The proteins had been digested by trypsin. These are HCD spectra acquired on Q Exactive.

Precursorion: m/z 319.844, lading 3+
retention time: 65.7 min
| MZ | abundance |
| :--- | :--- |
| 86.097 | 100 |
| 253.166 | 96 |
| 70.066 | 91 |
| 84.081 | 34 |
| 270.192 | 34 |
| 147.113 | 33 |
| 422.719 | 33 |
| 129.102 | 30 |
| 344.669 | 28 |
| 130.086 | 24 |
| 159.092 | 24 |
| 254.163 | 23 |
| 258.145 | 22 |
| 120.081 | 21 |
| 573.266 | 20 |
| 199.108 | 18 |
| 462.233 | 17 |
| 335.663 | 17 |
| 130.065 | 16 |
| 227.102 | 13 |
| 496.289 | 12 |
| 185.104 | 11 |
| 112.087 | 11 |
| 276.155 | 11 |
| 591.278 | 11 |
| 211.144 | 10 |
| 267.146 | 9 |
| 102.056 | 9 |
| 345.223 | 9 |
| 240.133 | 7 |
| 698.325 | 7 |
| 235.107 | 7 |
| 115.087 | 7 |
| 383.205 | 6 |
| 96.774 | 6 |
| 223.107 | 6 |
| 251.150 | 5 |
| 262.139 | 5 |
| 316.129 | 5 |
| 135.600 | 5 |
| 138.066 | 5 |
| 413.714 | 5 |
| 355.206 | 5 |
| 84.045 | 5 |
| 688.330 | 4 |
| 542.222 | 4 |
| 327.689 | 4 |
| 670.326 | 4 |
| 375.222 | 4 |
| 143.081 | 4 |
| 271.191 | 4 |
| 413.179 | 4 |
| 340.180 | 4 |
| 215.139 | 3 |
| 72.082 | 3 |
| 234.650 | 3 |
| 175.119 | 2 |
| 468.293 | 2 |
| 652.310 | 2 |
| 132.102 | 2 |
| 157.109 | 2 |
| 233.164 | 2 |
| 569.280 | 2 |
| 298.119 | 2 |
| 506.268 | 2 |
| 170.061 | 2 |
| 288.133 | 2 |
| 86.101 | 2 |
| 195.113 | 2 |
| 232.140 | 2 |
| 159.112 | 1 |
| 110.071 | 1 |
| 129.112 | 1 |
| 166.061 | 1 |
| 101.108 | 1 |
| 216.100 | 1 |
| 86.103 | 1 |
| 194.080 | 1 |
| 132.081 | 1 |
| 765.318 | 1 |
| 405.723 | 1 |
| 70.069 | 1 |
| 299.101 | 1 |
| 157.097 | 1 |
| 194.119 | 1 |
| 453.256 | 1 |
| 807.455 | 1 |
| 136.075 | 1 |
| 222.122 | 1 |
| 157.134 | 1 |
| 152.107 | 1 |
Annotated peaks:
* 70.066 = imm. P
* 84.045 = imm. E-H2O
* 84.081 = imm. K-NH3
* 86.097 = imm. L/I
* 101.108 = imm. K
* 102.056 = imm. E
* 112.087 = imm. R-NH3
* 129.102 = y1-H2O
* 129.112 = imm. R
* 130.086 = y1-NH3
* 135.600 = b2++
* 147.113 = y1
* 159.092 = imm. W
* 175.119 = b3-H2O++
* 199.108 = int. PE-CO
* 223.107 = y3-NH3++
* 227.102 = int. PE
* 240.133 = b4-NH3++
* 253.166 = b2-NH3
* 254.163 = int. RP
* 258.145 = y2-H2O
* 270.192 = b2
* 271.191 = b2 13C
* 276.155 = y2
* 288.133 = int. EW-CO
* 298.119 = int. EW-H2O
* 316.129 = int. EW
* 335.663 = y5-H2O++
* 344.669 = y5++
* 383.205 = int. RPE
* 413.179 = int. PEW
* 413.714 = y6-H2O++
* 422.719 = y6++
* 462.233 = y3
* 468.293 = a4
* 496.289 = b4
* 542.222 = int. PEWE
* 569.280 = int. RPEW
* 573.266 = y4-H2O
* 591.278 = y4
* 670.326 = y5-H2O
* 688.330 = y5
What it could be:
- LRPEWEK, firm
Mods: none; Formula: C44H68N12O12; Calculated monoisotopic mass: 956.5080 Da; Matched intensity: 81%; Bonds covered: 6 of 6; Residues the ladder does not order: none